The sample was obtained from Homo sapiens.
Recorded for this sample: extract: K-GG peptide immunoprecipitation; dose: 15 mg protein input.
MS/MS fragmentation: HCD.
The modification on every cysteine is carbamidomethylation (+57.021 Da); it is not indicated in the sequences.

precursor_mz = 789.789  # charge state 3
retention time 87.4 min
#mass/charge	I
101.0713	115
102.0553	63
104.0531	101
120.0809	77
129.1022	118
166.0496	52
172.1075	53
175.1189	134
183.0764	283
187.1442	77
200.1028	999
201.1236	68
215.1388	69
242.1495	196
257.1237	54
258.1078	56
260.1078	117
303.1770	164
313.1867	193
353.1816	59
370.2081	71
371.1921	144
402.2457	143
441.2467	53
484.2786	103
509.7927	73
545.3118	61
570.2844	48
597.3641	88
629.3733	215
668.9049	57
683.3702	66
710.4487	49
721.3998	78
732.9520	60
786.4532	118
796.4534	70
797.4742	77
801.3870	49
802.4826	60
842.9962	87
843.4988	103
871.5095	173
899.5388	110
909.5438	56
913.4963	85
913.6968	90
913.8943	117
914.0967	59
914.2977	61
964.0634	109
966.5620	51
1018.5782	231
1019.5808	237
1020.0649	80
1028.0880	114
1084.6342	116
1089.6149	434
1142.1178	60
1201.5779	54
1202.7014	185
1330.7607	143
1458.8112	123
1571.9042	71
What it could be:
1. AQLQELLLQQIAFKNLVQRN (confidence 99%)
PTMs: none
Calculated mass: 2366.3434 Da
Share of listed intensity explained: 72%
Species: Homo sapiens
Measured neutral mass: 2366.345 Da
Identified fragments: b2 at 200.1028 | y9 at 1089.6149 | b2-NH3 at 183.0764 | b9-H2O at 1019.5808 | y8 at 1018.5782 | y5 at 629.3733 | internal QL at 242.1495 | b3 at 313.1867 | y10 at 1202.7014 | y7 at 871.5095 | internal LQE at 371.1921 | y11 at 1330.7607 | y12 at 1458.8112 | y13 2+ at 786.4532 | y18 2+ at 1084.6342 | immonium Q at 101.0713 | y17 2+ at 1028.0880 | y15 2+ at 899.5388 | y16 2+ at 964.0634 | y14 2+ iso1 at 843.4988 | internal LQEL at 484.2786 | y14 2+ at 842.9962 | y12-NH3 2+ at 721.3998 | immonium F at 120.0809 | y8 2+ at 509.7927 | y13 at 1571.9042 | internal QLQ at 370.2081 | b7 at 796.4534 | b6 at 683.3702 | immonium E at 102.0553 | y9 2+ at 545.3118 | internal LQE-H2O at 353.1816 | b8 at 909.5438 | internal QE at 258.1078 | internal QQ at 257.1237 | a2 at 172.1075 | b4 at 441.2467 | b5 at 570.2844